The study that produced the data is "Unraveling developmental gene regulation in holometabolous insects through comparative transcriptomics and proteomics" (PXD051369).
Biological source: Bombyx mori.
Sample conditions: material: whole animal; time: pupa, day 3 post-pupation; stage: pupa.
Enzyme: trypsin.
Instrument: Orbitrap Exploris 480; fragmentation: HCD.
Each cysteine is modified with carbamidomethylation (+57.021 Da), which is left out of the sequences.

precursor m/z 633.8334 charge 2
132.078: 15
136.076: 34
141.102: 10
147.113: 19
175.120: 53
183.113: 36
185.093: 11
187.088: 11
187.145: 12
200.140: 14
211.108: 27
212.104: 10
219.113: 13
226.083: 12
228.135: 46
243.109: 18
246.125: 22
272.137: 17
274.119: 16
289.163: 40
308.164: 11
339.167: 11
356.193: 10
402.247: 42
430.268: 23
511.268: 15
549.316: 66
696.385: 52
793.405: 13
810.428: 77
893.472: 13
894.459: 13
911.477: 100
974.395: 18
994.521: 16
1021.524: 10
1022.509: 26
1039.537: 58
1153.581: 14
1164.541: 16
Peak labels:
y1 175.12
y2 289.16
y3 402.25
y4 549.32
y5 696.39
y6 810.43
y7 911.48
y8 1039.54
y9 1153.58
b2 228.14
b3 356.19
y2-NH3 272.14
y6-NH3 793.41
y7-H2O 893.47
y8-H2O 1021.52
y8-NH3 1022.51
y8-H2O 2+ 511.27
b2-NH3 211.11
b3-NH3 339.17
a2 200.14
int NQ 243.11
Match: LNQTNFFINR
Estimated probability: 0.99
Mods: none; Chemical formula: C57H87N17O16; Error: +0.5 ppm; Share of listed intensity explained: 70%; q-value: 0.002; Measured neutral mass: 1265.652 Da; Stretches of unproven order: none